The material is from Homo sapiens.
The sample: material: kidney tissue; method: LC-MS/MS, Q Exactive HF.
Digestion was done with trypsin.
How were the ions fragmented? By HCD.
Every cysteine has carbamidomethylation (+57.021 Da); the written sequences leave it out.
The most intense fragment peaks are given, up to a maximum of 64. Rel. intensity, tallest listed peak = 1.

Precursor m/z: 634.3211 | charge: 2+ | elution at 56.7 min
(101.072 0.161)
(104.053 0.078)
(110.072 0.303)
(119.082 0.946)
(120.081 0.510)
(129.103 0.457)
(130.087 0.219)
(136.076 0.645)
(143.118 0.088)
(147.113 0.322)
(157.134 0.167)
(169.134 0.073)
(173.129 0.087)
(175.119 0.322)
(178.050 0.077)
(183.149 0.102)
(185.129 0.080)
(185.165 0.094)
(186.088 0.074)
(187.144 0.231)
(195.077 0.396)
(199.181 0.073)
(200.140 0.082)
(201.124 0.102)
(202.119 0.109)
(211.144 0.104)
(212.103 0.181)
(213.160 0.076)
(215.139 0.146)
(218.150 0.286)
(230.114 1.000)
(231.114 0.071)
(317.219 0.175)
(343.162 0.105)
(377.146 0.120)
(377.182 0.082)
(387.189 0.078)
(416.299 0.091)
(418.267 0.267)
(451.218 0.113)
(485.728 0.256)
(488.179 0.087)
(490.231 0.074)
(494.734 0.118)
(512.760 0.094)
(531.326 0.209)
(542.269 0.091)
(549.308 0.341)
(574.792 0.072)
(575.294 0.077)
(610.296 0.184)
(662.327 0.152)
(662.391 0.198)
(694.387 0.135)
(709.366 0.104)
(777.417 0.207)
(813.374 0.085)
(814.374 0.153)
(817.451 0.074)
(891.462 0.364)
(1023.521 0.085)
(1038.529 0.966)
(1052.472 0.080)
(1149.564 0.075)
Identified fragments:
147.113 y1
218.150 y2
317.219 y3
418.267 y4
549.308 y5
662.391 y6
777.417 y7
891.462 y8
1038.529 y9
230.114 b2
377.182 b3
129.103 y1-H2O
130.087 y1-NH3
200.140 y2-H2O
201.124 y2-NH3
1149.564 y10-NH3
574.792 y10-H2O^2
212.103 b2-H2O
202.119 a2
343.162 int. NDI
377.146 int. FND
490.231 int. FNDI
101.072 immonium Q
104.053 immonium M
120.081 immonium F
575.294 y10-H2O^2 M+1
Shortlist: {"TQFNDIMTVAK": "99%"}
Modified residues: none | Monoisotopic mass: 1266.6278 Da | Precursor mass error: -0.1 ppm | Protein match: Nesprin-1 (SYNE1, Q8NF91) | Organism: Homo sapiens | Neutral mass: 1266.628 Da | Order taken from the database: T1-Q2